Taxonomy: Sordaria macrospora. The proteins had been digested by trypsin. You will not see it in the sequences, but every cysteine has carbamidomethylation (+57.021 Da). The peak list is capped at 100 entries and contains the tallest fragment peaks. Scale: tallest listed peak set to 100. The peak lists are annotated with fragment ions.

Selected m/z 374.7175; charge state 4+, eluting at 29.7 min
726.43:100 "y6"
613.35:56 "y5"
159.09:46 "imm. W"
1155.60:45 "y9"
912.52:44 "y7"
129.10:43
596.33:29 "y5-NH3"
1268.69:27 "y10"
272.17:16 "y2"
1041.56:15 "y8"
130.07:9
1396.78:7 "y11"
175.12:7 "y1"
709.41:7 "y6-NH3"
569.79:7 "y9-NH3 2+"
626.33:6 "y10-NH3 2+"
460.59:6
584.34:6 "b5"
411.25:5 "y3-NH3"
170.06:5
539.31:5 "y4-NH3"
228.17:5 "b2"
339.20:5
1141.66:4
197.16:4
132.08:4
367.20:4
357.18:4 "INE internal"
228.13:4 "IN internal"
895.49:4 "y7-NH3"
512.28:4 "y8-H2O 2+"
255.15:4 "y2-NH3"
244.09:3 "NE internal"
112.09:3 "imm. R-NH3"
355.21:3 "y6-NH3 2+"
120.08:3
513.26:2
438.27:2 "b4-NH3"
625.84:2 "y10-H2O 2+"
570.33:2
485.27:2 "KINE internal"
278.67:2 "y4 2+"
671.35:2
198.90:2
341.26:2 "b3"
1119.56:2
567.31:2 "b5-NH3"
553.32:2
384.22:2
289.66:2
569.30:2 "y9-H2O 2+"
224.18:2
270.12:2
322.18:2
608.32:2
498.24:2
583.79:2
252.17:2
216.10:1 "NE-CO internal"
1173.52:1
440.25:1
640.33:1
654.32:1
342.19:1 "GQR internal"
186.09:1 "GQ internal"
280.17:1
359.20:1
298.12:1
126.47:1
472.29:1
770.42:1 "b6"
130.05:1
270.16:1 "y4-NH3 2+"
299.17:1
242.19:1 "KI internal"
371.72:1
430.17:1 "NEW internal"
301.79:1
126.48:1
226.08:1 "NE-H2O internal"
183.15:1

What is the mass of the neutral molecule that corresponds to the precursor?
It is 1494.841 Da, since (m/z − 1.00728) × 4 gives that value.

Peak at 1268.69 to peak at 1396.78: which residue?
Observed difference: 128.09. Matching residue: lysine (K). Residue mass: 128.09.

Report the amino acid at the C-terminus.
It is arginine (R).

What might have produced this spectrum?
- VKINEWLGQRPR | 0.99

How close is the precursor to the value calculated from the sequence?
With a calculated m/z of 374.7178, the error comes to -0.7 ppm.

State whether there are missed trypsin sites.
1 skipped, after K2.

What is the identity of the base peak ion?
The signal at m/z 726.43 corresponds to y6, namely the last 6 residues (LGQRPR), charge 1+.